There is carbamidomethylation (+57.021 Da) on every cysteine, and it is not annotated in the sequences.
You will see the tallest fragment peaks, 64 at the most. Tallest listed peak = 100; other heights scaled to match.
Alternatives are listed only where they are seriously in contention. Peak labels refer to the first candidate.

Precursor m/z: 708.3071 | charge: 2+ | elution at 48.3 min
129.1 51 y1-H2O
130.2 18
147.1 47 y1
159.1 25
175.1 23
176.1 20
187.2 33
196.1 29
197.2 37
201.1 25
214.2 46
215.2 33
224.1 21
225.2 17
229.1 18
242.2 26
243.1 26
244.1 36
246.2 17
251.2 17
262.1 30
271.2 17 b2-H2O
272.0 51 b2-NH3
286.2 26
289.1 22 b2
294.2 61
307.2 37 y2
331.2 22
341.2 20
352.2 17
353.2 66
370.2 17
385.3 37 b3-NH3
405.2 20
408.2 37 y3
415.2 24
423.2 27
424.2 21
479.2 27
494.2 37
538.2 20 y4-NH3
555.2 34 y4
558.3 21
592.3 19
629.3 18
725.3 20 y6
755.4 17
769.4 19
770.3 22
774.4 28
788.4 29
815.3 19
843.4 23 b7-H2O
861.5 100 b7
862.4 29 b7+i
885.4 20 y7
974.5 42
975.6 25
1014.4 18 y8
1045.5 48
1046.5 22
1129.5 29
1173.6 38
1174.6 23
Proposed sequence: QCLECGLFTCK
How sure: 99%
Mods: only the fixed ones
Formula: C58H94N16O19S3
Calculated mass: 1414.6043 Da
Error: -3.3 ppm
Intensity explained: 30%
Backbone bonds with an ion: 8 of 10
Taxon: Homo sapiens
Measured neutral mass: 1414.600 Da
Order not fixed by the main ion series: Q1-C2, G6-L7

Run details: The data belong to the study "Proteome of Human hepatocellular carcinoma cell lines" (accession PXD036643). Organism of origin: Homo sapiens. Recorded for this sample: run type: fraction series; strain: HCCLM3; material: cultured cells; health: hepatocellular carcinoma; medium: DMEM with 10% fetal bovine serum; extract: whole-cell lysate tryptic peptides, high-pH reversed-phase fractionated; fraction: 4. Cleaved with trypsin. Setup: Q Exactive HF, HCD. Fragment m/z values are accurate only to about 0.5.